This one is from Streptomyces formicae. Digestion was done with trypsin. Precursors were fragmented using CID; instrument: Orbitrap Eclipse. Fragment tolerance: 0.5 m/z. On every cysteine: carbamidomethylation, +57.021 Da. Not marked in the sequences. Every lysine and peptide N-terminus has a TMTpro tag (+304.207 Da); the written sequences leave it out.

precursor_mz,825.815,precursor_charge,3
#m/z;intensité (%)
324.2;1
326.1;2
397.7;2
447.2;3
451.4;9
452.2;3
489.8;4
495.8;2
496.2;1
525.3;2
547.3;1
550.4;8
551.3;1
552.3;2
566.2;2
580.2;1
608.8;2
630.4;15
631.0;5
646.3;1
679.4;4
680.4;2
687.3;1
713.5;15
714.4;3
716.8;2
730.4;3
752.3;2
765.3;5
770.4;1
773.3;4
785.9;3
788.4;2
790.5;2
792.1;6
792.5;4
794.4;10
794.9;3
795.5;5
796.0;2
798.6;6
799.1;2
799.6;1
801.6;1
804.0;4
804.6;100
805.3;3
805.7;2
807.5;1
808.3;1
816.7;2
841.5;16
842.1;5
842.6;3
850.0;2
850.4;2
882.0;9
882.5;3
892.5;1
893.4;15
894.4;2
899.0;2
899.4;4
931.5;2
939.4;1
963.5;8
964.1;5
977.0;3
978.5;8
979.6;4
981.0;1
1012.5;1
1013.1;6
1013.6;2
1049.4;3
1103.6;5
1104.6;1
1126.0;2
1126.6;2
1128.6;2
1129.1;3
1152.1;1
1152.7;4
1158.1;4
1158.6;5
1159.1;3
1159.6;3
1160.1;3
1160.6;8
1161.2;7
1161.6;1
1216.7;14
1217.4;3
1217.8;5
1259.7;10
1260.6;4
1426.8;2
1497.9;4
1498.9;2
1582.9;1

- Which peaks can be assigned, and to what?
  451.4 → y1
550.4 → y2
713.5 → y3
841.5 → y4
978.5 → y5
489.8 → y5^2+
525.3 → y6^2+
1259.7 → y8
630.4 → y8^2+
1582.9 → y11
792.1 → y11^2+
977.0 → y15^2+
679.4 → b4
794.4 → b5
893.4 → b6
1103.6 → b8
1216.7 → b9
1426.8 → b11
1497.9 → b12
882.0 → b14^2+
963.5 → b15^2+
551.3 → y2 iso1
680.4 → b4 iso1
714.4 → y3 iso1
894.4 → b6 iso1
979.6 → y5 iso1
1104.6 → b8 iso1
1260.6 → y8 iso1
1498.9 → b12 iso1

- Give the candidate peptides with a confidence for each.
  M[Oxidation]AGVDVPLLPLAHQYVK
Chance of being right: 0.99

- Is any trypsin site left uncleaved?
  Missed cleavages: none.

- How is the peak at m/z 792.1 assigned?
  m/z 792.1 is due to y11^2+, that is, the last 11 residues (PLLPLAHQYVK), charge 2+.

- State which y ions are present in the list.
  y1, y2, y3, y4, y5, y6, y8, y11 and y15.

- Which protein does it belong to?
  Dimethylglycine oxidase (KY5_1140, A0A291Q3R3), residues 220 to 236.